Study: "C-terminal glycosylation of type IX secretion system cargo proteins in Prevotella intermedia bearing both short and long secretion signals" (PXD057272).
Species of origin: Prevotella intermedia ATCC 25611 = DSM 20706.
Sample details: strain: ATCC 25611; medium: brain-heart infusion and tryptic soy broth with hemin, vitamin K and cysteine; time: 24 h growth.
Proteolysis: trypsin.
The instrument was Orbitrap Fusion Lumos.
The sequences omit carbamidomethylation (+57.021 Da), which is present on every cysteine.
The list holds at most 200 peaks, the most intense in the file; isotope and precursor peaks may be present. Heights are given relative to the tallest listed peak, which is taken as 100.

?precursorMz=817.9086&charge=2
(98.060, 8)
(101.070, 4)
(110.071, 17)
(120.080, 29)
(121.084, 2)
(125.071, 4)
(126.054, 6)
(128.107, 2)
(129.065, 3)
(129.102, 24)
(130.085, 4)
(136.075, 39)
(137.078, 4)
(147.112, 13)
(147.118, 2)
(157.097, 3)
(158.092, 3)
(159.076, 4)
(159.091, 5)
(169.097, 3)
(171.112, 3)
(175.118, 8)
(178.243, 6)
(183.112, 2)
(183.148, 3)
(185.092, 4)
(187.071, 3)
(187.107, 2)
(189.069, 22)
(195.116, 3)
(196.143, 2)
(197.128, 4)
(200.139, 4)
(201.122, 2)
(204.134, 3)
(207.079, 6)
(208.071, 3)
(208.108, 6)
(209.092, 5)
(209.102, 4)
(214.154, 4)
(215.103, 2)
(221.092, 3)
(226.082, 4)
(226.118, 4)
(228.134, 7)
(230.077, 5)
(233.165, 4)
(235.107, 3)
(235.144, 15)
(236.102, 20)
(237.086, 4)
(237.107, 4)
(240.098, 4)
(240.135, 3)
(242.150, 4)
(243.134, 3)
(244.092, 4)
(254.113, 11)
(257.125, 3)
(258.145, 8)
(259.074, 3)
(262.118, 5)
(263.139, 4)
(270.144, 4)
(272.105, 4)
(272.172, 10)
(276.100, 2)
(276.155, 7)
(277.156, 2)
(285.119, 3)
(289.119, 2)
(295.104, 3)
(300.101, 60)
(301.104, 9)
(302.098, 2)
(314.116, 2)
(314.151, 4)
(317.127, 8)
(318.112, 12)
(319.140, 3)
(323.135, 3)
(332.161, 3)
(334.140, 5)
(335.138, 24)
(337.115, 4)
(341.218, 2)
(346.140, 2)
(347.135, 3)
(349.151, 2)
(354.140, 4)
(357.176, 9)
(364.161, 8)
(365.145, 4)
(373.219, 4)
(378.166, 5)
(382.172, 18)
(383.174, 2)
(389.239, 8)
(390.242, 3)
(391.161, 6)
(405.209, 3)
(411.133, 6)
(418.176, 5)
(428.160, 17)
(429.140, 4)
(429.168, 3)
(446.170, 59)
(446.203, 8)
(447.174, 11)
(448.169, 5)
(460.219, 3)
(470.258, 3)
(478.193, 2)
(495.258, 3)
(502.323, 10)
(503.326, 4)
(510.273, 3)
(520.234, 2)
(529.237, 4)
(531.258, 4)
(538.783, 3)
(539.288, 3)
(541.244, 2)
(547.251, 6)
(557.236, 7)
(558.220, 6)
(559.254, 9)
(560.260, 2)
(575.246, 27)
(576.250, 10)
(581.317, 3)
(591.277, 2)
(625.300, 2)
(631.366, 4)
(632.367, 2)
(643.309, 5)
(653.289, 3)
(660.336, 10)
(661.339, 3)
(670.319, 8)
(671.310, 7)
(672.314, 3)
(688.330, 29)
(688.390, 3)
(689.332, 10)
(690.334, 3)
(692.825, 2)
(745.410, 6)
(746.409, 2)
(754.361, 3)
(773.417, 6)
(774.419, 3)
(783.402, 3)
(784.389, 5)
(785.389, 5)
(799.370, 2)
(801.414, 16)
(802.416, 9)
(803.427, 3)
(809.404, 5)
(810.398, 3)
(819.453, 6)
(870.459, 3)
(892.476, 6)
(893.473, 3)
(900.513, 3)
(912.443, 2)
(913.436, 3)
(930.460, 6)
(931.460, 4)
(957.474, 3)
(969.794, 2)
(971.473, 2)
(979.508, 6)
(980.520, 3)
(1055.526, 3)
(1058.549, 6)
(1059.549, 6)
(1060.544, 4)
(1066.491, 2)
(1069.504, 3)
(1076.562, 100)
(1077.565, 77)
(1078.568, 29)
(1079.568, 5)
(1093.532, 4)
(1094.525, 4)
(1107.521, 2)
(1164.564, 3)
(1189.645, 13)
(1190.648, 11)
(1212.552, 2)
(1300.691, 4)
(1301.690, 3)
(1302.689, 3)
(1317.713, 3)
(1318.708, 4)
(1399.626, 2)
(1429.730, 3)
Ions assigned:
mz,ion
147.112,y1 +K
276.155,y2 +E
389.239,y3 +I
502.323,y4 +L
631.366,y5 +E
745.410,y6 +N
892.476,y7 +F
979.508,y8 +S
1076.562,y9 +P
538.783,y9++
1189.645,y10 +I
1317.713,y11 +Q
318.112,b2 +[Acetyl]-M[Oxidation]Q
446.170,b3 +Q
559.254,b4 +I
129.102,y1-H2O
130.085,y1-NH3
258.145,y2-H2O
1058.549,y9-H2O
254.113,b2-CH4SO
300.101,b2-H2O
382.172,b3-CH4SO
428.160,b3-H2O
429.140,b3-NH3
495.258,b4-CH4SO
541.244,b4-H2O
418.176,a3
531.258,a4
157.097,internal PS-CO
185.092,internal PS
214.154,internal QI-CO
226.082,internal NE-H2O
235.107,internal SF
242.150,internal QI
243.134,internal EL
244.092,internal NE
257.125,internal QQ
262.118,internal FN
314.151,internal PSF-H2O
332.161,internal PSF
349.151,internal SFN
357.176,internal NEL
391.161,internal FNE
446.203,internal PSFN
470.258,internal NELI
478.193,internal SFNE
575.246,internal PSFNE
688.330,internal PSFNEL
101.070,Q immonium
120.080,F immonium
121.084,F immonium isotope
277.156,y2 isotope
301.104,b2-H2O isotope
383.174,b3-CH4SO isotope
390.242,y3 isotope
447.174,b3 isotope
503.326,y4 isotope
539.288,y9++ isotope
560.260,b4 isotope
576.250,internal PSFNE isotope
632.367,y5 isotope
689.332,internal PSFNEL isotope
690.334,internal PSFNEL 2nd isotope
746.409,y6 isotope
893.473,y7 isotope
980.520,y8 isotope
1059.549,y9-H2O isotope
1060.544,y9-H2O 2nd isotope
1077.565,y9 isotope
1078.568,y9 2nd isotope
1079.568,y9 3rd isotope
1190.648,y10 isotope
1318.708,y11 isotope
Possible sequences:
1. [Acetyl]-M[Oxidation]QQIPSFNELIEK - 99%
Molecular formula: C72H115N17O24S
Theoretical neutral mass: 1633.8022 Da
Error: +0.3 ppm
Bonds covered: 11 of 12